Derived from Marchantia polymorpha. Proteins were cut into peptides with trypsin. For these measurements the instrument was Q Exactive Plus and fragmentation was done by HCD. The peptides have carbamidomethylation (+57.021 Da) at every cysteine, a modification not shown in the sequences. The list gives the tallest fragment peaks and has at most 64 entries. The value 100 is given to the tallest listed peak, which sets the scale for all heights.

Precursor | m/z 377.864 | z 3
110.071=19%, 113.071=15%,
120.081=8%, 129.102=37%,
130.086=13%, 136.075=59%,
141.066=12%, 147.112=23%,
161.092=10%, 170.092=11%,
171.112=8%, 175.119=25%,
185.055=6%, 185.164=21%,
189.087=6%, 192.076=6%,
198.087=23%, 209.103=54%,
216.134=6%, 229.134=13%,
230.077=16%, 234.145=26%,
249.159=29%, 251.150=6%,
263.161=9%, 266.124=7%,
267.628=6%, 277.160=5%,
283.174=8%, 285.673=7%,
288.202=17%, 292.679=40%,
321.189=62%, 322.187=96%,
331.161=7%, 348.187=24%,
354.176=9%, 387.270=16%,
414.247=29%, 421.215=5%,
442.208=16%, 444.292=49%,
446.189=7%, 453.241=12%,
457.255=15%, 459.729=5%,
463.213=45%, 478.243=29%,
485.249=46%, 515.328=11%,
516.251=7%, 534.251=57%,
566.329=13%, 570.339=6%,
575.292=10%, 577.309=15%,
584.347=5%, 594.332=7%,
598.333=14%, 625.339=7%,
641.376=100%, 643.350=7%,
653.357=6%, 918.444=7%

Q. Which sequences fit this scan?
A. AHLYLADNSK
Confidence in the match: 99%

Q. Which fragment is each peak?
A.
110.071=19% Imm-H, 113.071=15% ?,
120.081=8% ?, 129.102=37% y1-H2O,
130.086=13% y1-NH3, 136.075=59% Imm-Y,
141.066=12% ?, 147.112=23% y1,
161.092=10% ?, 170.092=11% ?,
171.112=8% ?, 175.119=25% ?,
185.055=6% ?, 185.164=21% ?,
189.087=6% ?, 192.076=6% ?,
198.087=23% ?, 209.103=54% b2,
216.134=6% y2-H2O, 229.134=13% ?,
230.077=16% internal-DN, 234.145=26% y2,
249.159=29% ?, 251.150=6% internal-HL,
263.161=9% ?, 266.124=7% ?,
267.628=6% y5 2+, 277.160=5% ?,
283.174=8% ?, 285.673=7% ?,
288.202=17% ?, 292.679=40% ?,
321.189=62% ?, 322.187=96% b3,
331.161=7% y3-NH3, 348.187=24% y3,
354.176=9% ?, 387.270=16% ?,
414.247=29% ?, 421.215=5% ?,
442.208=16% ?, 444.292=49% ?,
446.189=7% y4-NH3, 453.241=12% y8-H2O 2+,
457.255=15% a4, 459.729=5% ?,
463.213=45% y4, 478.243=29% ?,
485.249=46% b4, 515.328=11% ?,
516.251=7% ?, 534.251=57% y5,
566.329=13% ?, 570.339=6% a5,
575.292=10% ?, 577.309=15% ?,
584.347=5% ?, 594.332=7% ?,
598.333=14% b5, 625.339=7% ?,
641.376=100% ?, 643.350=7% ?,
653.357=6% ?, 918.444=7% ?

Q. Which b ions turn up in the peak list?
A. b2, b3, b4 and b5.

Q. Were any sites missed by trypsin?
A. No, none.

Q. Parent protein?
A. Altered inheritance of mitochondria protein 24, mitochondrial (Mp_7g15440, A0AAF6BZW3), residues 158 to 167.

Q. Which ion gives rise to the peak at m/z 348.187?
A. m/z 348.187 = y3; the last 3 residues (NSK), charge 1+.